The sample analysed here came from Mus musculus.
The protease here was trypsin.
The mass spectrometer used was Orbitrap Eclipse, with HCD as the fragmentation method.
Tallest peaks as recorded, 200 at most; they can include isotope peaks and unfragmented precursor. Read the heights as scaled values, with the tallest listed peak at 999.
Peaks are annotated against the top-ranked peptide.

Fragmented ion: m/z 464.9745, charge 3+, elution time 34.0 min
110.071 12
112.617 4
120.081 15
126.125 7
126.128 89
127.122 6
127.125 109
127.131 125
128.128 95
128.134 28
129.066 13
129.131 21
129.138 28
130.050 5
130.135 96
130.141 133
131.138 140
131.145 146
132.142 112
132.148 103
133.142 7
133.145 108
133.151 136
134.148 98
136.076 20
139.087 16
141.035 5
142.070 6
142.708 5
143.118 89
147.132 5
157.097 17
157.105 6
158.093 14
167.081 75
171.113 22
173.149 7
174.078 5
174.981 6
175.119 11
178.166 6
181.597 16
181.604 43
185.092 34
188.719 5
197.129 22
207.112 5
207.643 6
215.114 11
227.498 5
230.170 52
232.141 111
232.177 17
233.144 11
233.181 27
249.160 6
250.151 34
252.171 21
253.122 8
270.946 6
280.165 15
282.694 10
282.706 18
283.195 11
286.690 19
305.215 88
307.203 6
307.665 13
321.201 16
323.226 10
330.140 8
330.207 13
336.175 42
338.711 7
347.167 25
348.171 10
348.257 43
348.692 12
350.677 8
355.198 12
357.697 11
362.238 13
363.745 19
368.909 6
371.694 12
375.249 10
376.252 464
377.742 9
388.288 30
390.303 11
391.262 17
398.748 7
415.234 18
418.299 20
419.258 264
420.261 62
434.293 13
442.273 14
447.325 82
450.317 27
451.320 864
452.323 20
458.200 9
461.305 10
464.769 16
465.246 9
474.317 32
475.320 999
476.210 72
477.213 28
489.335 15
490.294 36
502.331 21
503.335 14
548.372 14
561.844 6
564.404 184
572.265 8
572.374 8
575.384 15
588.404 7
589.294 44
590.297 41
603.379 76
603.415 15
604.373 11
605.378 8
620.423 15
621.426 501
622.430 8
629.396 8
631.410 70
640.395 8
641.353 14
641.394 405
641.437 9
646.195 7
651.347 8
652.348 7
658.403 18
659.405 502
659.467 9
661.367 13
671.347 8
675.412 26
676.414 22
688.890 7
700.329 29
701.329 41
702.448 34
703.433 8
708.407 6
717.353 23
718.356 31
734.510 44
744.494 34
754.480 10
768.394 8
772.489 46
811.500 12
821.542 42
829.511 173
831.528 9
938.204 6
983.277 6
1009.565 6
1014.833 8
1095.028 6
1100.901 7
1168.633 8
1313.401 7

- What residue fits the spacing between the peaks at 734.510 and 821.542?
  With a residue mass of 87.032, serine (S) matches the gap of 87.032.

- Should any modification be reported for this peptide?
  Modified: yes (a TMTpro tag on the N-terminus and a TMTpro tag on K8).

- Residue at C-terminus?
  Lysine [K].

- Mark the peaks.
  126.13 -> reporter ion | 126.13 -> reporter ion | 127.12 -> reporter ion | 127.13 -> reporter ion | 127.13 -> reporter ion | 128.13 -> reporter ion | 128.13 -> reporter ion | 129.13 -> reporter ion | 129.14 -> reporter ion | 130.14 -> reporter ion | 130.14 -> reporter ion | 131.14 -> reporter ion | 131.15 -> reporter ion | 132.14 -> reporter ion | 132.15 -> reporter ion | 133.14 -> reporter ion | 133.15 -> reporter ion | 133.15 -> reporter ion | 134.15 -> reporter ion | 143.12 -> int(LG-28) | 157.10 -> int(PS-28) | 167.08 -> int(PS-18) | 171.11 -> int(LG) | 185.09 -> int(PS) | 282.71 -> y2^2+ | 305.22 -> cleaved tag | 355.20 -> int(PSLG) | 362.24 -> b1 | 434.29 -> y1-17 | 447.33 -> a2 | 451.32 -> y1 | 452.32 -> y1 isotope | 475.32 -> b2 | 564.40 -> y2 | 572.37 -> b3 | 603.42 -> y3-18 | 621.43 -> y3 | 622.43 -> y3 isotope | 631.41 -> a4 | 641.39 -> b4-18 | 659.41 -> b4 | 734.51 -> y4 | 744.49 -> a5 | 754.48 -> b5-18 | 772.49 -> b5 | 811.50 -> b6-18 | 821.54 -> y5 | 829.51 -> b6

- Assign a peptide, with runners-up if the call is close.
  [+304.2071]-GIPSLGIK[+304.2071] [0.99]

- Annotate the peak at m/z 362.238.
  The signal at m/z 362.238 corresponds to b1, namely the first residue (G), charge 1+.